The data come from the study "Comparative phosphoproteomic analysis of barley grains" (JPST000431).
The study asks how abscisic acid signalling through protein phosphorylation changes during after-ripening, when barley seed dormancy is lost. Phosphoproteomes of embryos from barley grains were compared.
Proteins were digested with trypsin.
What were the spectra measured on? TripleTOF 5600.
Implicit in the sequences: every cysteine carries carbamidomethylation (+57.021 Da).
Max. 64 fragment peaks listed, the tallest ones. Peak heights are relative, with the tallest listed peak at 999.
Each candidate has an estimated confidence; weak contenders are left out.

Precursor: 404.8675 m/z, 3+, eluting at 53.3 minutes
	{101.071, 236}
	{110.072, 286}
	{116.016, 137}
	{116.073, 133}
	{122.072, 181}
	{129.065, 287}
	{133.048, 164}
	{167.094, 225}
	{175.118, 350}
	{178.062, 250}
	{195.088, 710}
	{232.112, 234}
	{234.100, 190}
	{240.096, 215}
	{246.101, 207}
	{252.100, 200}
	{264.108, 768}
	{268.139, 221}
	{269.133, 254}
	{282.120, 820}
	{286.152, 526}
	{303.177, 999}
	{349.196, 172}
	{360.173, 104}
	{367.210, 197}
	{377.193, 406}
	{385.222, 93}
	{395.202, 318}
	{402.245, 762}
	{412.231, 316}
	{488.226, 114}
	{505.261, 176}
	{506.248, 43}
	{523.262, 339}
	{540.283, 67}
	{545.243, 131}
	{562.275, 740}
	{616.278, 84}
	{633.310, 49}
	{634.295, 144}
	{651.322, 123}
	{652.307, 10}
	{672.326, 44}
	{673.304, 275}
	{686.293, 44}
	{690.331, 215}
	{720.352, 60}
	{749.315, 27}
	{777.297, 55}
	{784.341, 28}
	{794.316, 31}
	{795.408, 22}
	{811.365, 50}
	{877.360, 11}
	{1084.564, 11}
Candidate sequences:
#1 GHSLQQCVQR - 0.99
Modifications: only the fixed ones
Bond coverage: 8 of 9
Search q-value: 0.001
Measured neutral mass: 1211.581 Da
Cleavage: one end was not made by the enzyme
Identified fragments:
101.07: imm Q
110.07: imm H
167.09: a2
175.12: y1
195.09: b2
264.11: b3-H2O
282.12: b3
286.15: y2-NH3
303.18: y2
367.21: a4
377.19: b4-H2O
385.22: y3-NH3
395.20: b4
402.25: y3
505.26: b5-H2O
523.26: b5
545.24: y4-NH3
562.28: y4
633.31: b6-H2O
634.30: b6-NH3
651.32: b6
673.30: y5-NH3
690.33: y5
794.32: b7-NH3
811.37: b7